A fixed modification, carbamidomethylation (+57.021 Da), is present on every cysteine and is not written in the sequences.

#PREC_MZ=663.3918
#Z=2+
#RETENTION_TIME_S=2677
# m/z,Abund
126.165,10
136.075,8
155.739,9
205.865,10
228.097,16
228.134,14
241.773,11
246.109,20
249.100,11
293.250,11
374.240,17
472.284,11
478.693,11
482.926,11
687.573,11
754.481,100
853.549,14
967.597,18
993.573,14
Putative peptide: SGTLNVPGIIGLGK
Probability correct: 0.90
Chemical formula: C59H104N16O18; Theoretical neutral mass: 1324.7715 Da; Mass error: -1.8 ppm; Cleavages seen: 5 of 13; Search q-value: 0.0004; Neutral mass: 1324.769 Da
Matched peaks:
y8 754.481
b3 246.109
y10 967.597
y4 374.240
b3-H2O 228.097
y9 853.549
LN internal 228.134

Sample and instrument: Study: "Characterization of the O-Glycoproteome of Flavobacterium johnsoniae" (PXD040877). organism=Flavobacterium johnsoniae UW101. Conditions of this sample: strain: UW101; extract: SDS-PAGE gel bands, trypsin digest. Proteins were digested with trypsin. The data come from Orbitrap Fusion Lumos.